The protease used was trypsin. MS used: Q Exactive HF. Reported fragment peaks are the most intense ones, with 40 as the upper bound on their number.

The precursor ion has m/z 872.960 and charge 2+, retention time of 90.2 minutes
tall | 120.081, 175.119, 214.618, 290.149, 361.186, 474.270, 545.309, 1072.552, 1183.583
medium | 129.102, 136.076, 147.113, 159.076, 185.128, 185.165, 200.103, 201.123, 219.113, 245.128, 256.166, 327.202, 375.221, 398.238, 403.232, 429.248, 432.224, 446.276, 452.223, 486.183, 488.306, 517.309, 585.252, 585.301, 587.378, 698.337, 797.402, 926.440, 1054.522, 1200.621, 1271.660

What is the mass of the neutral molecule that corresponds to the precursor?
M = (m/z − 1.00728) × 2 = 1743.905 Da.

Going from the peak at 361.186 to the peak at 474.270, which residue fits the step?
Measured gap 113.084 versus residue mass 113.084: a match to leucine or isoleucine (L/I).

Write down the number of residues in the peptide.
Residues: 17.

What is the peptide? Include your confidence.
AAFALAQPEGSDVIVEK [secure, 99%]

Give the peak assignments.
[(120.081, "Imm-F"), (129.102, "y1-18"), (147.113, "y1"), (185.128, "internal AL"), (200.103, "internal AQ"), (219.113, "internal AF"), (256.166, "internal ALA"), (290.149, "b3"), (361.186, "b4"), (375.221, "y3"), (403.232, "internal AFAL"), (446.276, "a5"), (474.270, "b5"), (486.183, "internal PEGSD"), (488.306, "y4"), (545.309, "b6"), (585.252, "internal PEGSDV"), (587.378, "y5"), (1072.552, "y10"), (1183.583, "y11-17"), (1200.621, "y11"), (1271.660, "y12")]

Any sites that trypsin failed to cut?
No.

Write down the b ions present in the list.
b3, b4, b5 and b6.

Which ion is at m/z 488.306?
That peak, m/z 488.306, is y4: the last 4 residues (IVEK), charge 1+.

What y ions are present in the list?
y1, y3, y4, y5, y10, y11 and y12.